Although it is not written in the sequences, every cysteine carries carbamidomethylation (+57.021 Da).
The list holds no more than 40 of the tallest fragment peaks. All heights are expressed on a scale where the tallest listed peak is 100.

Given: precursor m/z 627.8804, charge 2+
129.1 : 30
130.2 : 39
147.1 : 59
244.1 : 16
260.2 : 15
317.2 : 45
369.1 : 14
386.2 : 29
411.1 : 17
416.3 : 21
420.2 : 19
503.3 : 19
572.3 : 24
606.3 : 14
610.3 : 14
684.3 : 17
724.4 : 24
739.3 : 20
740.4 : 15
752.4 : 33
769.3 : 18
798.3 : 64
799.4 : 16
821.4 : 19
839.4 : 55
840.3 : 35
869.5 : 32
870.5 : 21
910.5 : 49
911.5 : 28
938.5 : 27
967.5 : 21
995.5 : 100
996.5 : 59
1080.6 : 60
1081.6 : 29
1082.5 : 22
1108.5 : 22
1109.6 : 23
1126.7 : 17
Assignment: TQRPIGVSVGLK 0.99
Modifications: none
Molecular formula: C55H99N17O16
Precursor error: +0.5 ppm
Backbone bonds with an ion: 6 of 11
Protein's organism: Trichodesmium erythraeum
Neutral mass: 1253.746 Da
Residues whose order the peaks leave open: T1-R3, P4-V7
Assignments: y1-H2O (129.1), y1 (147.1), y2 (260.2), y3 (317.2), b3-NH3 (369.1), b3 (386.2), y4 (416.3), b8^2 (420.2), y5 (503.3), a7 (724.4), b7 (752.4), b8-H2O (821.4), b8 (839.4), b8 13C (840.3), y9 (869.5), y9 13C (870.5), b9 (938.5), a10 (967.5), b10 (995.5), b10 13C (996.5), b11 (1108.5)

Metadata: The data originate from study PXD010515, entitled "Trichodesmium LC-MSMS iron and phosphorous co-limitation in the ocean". Derived from Trichodesmium erythraeum IMS101. Sample details: strain: IMS101. enzyme=trypsin. MS used: Orbitrap Fusion. Fragment m/z values are accurate only to about 0.5.